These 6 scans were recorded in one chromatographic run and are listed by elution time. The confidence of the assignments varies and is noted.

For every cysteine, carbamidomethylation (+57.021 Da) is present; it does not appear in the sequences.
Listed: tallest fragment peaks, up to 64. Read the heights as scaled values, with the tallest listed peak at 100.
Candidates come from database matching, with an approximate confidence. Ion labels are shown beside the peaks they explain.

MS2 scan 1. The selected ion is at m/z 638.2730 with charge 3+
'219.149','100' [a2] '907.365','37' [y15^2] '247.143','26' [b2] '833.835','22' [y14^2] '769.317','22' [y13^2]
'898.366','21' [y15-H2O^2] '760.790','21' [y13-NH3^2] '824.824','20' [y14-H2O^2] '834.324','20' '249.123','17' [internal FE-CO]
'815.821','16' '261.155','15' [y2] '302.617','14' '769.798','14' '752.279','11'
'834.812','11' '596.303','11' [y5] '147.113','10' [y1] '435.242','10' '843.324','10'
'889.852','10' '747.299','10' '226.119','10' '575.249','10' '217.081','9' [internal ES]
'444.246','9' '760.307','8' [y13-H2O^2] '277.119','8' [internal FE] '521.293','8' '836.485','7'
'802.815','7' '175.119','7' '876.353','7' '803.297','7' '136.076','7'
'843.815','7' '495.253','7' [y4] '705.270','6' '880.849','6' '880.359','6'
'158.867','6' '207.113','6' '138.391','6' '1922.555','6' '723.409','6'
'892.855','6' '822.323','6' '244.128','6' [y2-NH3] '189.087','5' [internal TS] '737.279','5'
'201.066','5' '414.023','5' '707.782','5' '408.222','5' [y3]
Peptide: VFESEGDSKNWTSFNK, carrying a calcium ion in place of two protons (+37.947 Da) at an undetermined site 0.90
Protein's organism: Aspergillus brasiliensis

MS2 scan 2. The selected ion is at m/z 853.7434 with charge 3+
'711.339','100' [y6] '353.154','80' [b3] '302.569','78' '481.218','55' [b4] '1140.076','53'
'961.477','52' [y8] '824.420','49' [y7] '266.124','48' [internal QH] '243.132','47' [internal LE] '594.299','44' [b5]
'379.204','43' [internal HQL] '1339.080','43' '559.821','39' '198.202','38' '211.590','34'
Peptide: SQHQLELEIENM(ox)GAHLNAYTSR with an M+2 precursor 0.85; anything else 0.15
Molecular formula: C107H169N33O38S
Protein's organism: Aspergillus brasiliensis

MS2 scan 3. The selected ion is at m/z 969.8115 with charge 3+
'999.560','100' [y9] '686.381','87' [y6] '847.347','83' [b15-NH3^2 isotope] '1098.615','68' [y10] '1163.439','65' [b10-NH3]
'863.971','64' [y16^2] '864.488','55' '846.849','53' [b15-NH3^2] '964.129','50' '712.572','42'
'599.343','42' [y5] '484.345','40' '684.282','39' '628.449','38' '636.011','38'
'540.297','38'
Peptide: QDHNGFTHQDPGFLDVVANKSPEVVR with an M+1 precursor 0.50; QDHN(deam)GFTHQDPGFLDVVANKSPEVVR 0.10; anything else 0.40

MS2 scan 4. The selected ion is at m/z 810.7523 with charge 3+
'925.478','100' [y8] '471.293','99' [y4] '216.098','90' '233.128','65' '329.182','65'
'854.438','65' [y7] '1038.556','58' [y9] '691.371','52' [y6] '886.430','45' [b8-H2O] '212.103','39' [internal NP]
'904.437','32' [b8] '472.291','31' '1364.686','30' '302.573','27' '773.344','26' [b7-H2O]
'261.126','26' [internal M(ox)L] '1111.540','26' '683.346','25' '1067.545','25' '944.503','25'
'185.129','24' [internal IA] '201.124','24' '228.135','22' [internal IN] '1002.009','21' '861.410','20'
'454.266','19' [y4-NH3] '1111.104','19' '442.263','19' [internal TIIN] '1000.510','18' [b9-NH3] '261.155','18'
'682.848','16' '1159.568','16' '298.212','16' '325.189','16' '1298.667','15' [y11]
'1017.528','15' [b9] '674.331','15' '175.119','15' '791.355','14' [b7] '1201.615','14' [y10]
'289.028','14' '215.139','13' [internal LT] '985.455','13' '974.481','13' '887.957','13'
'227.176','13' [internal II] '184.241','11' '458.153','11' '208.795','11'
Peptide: ATQEM(ox)LTIINPYIAYGYPNLK with an M+1 precursor 0.98
Molecular formula: C112H173N25O33S
Protein's organism: Aspergillus brasiliensis

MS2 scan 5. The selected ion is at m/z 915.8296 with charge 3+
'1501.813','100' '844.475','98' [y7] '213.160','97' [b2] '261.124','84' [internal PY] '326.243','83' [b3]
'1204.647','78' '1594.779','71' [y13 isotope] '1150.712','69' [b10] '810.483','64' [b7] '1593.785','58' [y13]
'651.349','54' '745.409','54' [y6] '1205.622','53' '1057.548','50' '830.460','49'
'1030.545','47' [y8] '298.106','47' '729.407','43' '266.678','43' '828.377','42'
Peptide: VLIILEELNLPYESSWVELENLK with an M+2 precursor 0.80; VLIILEELN(deam)LPYESSWVELENLK with an M+1 precursor 0.10
Protein's organism: Aspergillus brasiliensis

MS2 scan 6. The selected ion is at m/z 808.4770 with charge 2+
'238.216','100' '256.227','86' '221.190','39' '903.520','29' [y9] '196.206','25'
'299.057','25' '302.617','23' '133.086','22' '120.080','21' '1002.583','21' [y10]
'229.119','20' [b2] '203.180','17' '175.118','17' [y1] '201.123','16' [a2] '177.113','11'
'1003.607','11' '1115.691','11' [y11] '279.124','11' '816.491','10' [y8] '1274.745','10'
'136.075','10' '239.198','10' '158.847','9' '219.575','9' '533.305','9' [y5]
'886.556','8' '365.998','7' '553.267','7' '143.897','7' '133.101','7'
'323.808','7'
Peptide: DLISALVSGLLTIGSR with an M+1 precursor 0.90
Molecular formula: C71H127N19O23
Protein's organism: Aspergillus brasiliensis

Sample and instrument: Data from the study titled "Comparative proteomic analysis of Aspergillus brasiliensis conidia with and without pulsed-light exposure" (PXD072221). Organism of origin: Aspergillus brasiliensis CBS 101740. Sample details: strain: CBS 101740; material: conidia; treatment: pulsed light; dose: 1.24 J/cm2. Digestion: trypsin. Source instrument: Q Exactive HF.